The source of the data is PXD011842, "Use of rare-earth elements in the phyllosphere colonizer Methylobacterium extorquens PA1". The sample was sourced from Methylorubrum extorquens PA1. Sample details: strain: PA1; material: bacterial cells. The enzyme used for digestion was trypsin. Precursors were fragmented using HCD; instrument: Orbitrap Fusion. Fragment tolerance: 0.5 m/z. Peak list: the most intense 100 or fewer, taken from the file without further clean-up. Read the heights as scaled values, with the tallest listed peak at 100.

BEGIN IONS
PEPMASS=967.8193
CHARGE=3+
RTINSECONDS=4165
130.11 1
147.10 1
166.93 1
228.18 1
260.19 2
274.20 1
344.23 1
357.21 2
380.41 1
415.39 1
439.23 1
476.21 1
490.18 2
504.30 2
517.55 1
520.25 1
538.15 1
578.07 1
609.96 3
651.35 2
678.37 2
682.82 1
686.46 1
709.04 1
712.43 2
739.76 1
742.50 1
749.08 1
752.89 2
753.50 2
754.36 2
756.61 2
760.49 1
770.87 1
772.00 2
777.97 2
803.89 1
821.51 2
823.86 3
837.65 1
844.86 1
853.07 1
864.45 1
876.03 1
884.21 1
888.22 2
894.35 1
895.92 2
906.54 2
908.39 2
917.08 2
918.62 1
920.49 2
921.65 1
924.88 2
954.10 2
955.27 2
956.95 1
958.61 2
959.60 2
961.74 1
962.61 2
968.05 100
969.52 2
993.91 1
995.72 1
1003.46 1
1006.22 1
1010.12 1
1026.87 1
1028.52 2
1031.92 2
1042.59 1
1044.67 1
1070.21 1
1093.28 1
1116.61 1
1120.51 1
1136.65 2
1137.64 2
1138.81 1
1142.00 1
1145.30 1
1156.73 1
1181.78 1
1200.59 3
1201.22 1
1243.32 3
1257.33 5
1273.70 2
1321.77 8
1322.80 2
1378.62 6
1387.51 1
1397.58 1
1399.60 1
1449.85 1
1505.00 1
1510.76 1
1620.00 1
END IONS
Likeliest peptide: SEGYIRDYAVQDLGNGRTEFQIELK
Posterior probability: 0.99
Mods: none | Chemical formula: C127H197N35O43 | Precursor error: +1.9 ppm | Share of listed intensity explained: 15% | Backbone bonds with an ion: 10 of 24 | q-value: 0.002 | Organism: Methylorubrum extorquens | Neutral mass: 2900.436 Da | Order not fixed by the main ion series: S1-G3, Y4-D7, Y8-Q11, G14-T18, E19-Q21
Identified fragments: 147.10 y1+ +K; 260.19 y2+ +L; 906.54 y7+; 1505.00 y13+; 752.89 y13++; 1620.00 y14+ +D; 274.20 b3+ +SEG; 821.51 b7+; 1397.58 b12+; 1510.76 b13+ +L; 1200.59 b21++; 1257.33 b22++ +I; 1321.77 b23++ +E; 1378.62 b24++ +L; 130.11 y1-NH3+